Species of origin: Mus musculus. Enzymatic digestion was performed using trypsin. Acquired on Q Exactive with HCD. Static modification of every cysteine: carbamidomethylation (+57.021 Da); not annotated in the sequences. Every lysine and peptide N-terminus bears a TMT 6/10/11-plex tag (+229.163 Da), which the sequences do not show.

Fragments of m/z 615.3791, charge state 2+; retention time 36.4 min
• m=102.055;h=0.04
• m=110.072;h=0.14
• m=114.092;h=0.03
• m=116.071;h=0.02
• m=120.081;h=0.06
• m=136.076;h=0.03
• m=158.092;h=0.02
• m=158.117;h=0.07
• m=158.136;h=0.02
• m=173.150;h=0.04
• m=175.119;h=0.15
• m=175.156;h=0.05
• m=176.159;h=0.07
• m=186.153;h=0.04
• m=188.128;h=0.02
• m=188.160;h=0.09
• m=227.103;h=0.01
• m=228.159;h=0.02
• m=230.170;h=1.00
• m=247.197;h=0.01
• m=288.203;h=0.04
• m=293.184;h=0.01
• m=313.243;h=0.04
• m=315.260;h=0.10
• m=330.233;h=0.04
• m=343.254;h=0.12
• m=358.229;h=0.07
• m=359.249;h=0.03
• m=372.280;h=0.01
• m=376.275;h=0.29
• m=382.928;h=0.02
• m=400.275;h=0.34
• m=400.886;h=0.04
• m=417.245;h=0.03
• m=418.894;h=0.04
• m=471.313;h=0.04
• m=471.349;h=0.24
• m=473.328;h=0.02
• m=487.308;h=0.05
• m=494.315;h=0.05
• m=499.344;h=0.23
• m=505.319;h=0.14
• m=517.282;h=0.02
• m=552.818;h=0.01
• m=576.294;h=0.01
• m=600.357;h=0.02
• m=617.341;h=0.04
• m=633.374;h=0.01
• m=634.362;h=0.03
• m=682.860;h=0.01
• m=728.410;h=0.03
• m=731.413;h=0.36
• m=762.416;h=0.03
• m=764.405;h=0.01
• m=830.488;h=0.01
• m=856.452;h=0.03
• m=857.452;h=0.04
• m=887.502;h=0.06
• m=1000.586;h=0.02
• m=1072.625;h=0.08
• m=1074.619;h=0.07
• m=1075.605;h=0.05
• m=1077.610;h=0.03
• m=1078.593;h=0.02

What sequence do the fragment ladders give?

For the precursor at m/z 615.3791 in charge state 2+, the neutral mass is 1228.744 Da.

Take water plus a proton (19.018) as the start and read the y series from the C-terminus:
y1 376.275: +357.257 = K(+229.16)
y2 505.319: +129.044 = E
y3 634.362: +129.043 = E
y4 731.413: +97.051 = P
y5 830.488: +99.075 = V
y6 887.502: +57.014 = G
What is left from the last y ion to MH+: 342.25 = L/I with the terminal +229.16

With a proton (1.007) as the starting point, the b ladder from the N-terminus reads:
b1 343.254: +342.247 = L/I with the terminal +229.16
b2 400.275: +57.021 = G
b3 499.344: +99.069 = V

This spectrum was matched to LGVPEEK, which has a computed mass of 1228.743 Da. Note that the steps do not separate L from I.

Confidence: firm, 99%
Interpreted peaks:
102.055 → Imm-E
227.103 → internal PE
230.170 → cleaved tag
315.260 → a1
343.254 → b1
359.249 → y1-NH3
372.280 → a2
376.275 → y1
400.275 → b2
471.349 → a3
487.308 → y2-H2O
499.344 → b3
505.319 → y2
634.362 → y3
731.413 → y4
830.488 → y5
887.502 → y6